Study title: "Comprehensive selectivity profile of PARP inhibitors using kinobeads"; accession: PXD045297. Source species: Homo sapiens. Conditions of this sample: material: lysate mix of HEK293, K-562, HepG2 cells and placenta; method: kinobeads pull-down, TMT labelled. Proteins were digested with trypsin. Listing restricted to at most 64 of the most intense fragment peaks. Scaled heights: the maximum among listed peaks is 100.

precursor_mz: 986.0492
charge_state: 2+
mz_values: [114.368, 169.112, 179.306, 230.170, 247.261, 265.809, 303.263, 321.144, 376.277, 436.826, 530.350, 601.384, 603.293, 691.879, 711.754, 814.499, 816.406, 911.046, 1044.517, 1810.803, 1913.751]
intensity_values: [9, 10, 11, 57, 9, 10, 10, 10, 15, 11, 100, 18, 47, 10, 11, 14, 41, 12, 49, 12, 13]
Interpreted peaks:
| m/z | ion |
|---|---|
| 376.277 | y1 |
| 530.350 | y3 |
| 601.384 | y4 |
| 814.499 | y6 |
| 603.293 | b4 |
| 816.406 | b6 |
| 1044.517 | b8 |
| 230.170 | whole tag |
Putative peptide: (tmt)-NSGDVNVEINVAPGK(tmt) (prob. 0.99)
Modifications: a TMT 6/10/11-plex tag on the N-terminus and a TMT 6/10/11-plex tag on K15
Molecular formula: C79[13C]8H145N21[15N]2O28
Calculated monoisotopic mass: 1970.0838 Da
Precursor error: -0.0 ppm
Share of listed intensity explained: 71%
Bond coverage: 7 of 14
Species: Homo sapiens
Specificity: one end was not made by the enzyme
Residues whose order the peaks leave open: N1-D4, V5-N6, V7-E8, N10-V11, P13-G14